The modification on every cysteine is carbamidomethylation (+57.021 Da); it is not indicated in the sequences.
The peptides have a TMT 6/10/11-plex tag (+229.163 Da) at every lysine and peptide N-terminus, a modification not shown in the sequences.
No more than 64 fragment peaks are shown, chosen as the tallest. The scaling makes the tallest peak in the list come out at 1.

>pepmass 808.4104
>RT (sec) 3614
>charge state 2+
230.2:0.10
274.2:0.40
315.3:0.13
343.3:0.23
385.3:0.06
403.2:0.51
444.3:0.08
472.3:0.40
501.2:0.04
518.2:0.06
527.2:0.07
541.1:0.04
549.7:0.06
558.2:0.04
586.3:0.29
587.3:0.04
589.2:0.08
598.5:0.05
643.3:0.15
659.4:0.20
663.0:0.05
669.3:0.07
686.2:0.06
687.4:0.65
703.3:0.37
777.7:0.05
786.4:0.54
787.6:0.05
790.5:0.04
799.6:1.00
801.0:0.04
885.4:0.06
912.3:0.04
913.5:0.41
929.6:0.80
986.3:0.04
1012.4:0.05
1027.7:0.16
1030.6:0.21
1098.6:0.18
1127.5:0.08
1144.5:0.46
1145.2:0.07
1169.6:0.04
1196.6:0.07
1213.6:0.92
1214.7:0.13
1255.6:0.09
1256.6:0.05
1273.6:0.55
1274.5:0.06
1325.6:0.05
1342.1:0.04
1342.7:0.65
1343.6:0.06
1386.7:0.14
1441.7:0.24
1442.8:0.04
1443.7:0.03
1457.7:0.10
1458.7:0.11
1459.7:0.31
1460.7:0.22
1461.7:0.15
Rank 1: IENTPENADEVR (prob. 99%)
Formula: C64[13C]4H111N18[15N]O26
Calculated monoisotopic mass: 1614.8052 Da
Precursor error: +0.6 ppm
Matched intensity: 79%
Cleavages seen: 10 of 11
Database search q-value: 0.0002
Order not shown by the fragments: P5-E6
Peak identities:
274.2	y2
315.3	a1
343.3	b1
385.3	y3-H2O
403.2	y3
444.3	a2
472.3	b2
501.2	y4-NH3
518.2	y4
558.2	a3
586.3	b3
587.3	b3 M+1
589.2	y5
659.4	a4
669.3	b4-H2O
687.4	b4
703.3	y6
799.6	prec-H2O²⁺
885.4	a6
913.5	b6
929.6	y8
1012.4	y9-H2O
1027.7	b7
1030.6	y9
1098.6	b8
1127.5	y10-NH3
1144.5	y10
1196.6	b9-NH3
1213.6	b9
1214.7	b9 M+1
1255.6	y11-H2O
1256.6	y11-H2O M+1
1273.6	y11
1274.5	y11 M+1
1325.6	b10-NH3
1342.7	b10
1343.6	b10 M+1
1441.7	b11
1442.8	b11 M+1

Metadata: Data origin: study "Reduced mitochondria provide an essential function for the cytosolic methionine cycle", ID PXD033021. The sample is from Paratrimastix pyriformis. Proteins were proteolysed with trypsin. These are CID spectra acquired on Orbitrap Fusion. Fragment tolerance: 0.5 m/z.